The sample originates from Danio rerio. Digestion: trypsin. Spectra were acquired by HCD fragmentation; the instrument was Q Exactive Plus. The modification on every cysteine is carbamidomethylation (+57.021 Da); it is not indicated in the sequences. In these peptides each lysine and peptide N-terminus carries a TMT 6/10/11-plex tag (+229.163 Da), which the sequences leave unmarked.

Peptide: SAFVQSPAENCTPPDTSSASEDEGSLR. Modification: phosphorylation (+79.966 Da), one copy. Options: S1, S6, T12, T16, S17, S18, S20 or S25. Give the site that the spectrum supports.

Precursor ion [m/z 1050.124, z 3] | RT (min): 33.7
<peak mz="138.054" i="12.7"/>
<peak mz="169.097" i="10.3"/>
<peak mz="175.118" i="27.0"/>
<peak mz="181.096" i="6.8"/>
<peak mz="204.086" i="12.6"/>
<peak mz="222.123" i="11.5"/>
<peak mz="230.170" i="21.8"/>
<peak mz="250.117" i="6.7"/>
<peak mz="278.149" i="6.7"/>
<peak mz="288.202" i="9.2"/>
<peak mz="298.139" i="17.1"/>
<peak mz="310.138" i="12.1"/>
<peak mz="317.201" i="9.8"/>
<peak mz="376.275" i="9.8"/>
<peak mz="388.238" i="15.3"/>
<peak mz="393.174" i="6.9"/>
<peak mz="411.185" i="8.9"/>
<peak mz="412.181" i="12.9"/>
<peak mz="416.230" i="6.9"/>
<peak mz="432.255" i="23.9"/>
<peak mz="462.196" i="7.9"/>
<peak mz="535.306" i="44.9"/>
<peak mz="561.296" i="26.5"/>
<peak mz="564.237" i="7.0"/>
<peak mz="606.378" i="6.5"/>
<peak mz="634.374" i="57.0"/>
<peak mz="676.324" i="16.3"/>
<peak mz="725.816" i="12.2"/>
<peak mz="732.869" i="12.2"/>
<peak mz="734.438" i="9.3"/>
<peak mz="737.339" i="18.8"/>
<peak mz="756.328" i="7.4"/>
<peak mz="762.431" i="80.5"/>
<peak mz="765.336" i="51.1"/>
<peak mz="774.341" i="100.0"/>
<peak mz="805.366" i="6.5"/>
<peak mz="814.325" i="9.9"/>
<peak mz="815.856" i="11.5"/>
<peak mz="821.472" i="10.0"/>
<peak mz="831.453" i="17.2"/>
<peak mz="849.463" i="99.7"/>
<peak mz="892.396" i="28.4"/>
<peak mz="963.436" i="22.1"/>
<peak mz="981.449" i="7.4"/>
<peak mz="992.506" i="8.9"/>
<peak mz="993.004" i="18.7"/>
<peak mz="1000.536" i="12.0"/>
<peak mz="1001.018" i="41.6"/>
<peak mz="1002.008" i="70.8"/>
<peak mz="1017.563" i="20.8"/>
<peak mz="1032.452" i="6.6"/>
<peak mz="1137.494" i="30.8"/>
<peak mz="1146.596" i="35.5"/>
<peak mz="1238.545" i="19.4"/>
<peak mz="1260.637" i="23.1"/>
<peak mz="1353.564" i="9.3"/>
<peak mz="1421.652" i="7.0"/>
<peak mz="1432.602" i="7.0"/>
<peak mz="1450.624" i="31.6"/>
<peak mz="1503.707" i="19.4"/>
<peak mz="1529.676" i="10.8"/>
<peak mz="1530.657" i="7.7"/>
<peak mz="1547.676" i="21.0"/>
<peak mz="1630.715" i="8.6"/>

Localization to T12 is in line with y15(2+) at 774.341, y14 at 1450.624 and y15 at 1547.676; localization to T16 is not. The evidence from y15(2+) at 774.341, y11 at 1137.494 and y14 at 1450.624 fits T12 and not S17. The assignment to T12 agrees with b6 at 849.463, b9 at 1146.596 and b10 at 1260.637, while the assignment to S6 does not. So it is T12: SAFVQSPAENCT(ph)PPDTSSASEDEGSLR.

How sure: 0.99
Fragment matches: 169.10 internal PA; 175.12 y1; 230.17 whole tag; 288.20 y2; 298.14 internal PAE; 310.14 internal PPD; 317.20 b1; 388.24 b2; 411.19 internal PPDT; 412.18 internal PAEN; 432.26 y4; 535.31 b3; 561.30 y5; 606.38 a4; 634.37 b4; 676.32 y6; 725.82 y14(2+); 734.44 a5; 762.43 b5; 765.34 y15-H2O(2+); 774.34 y15(2+); 805.37 y7; 815.86 y16-H3PO4(2+); 821.47 a6; 831.45 b6-H2O; 849.46 b6; 892.40 y8; 963.44 y9; 1032.45 y10-H2O; 1137.49 y11; 1146.60 b9; 1238.55 y12; 1260.64 b10; 1353.56 y13; 1432.60 y14-H2O; 1450.62 y14; 1503.71 b12-H3PO4; 1529.68 y15-H2O; 1530.66 y15-NH3; 1547.68 y15; 1630.72 y16-H3PO4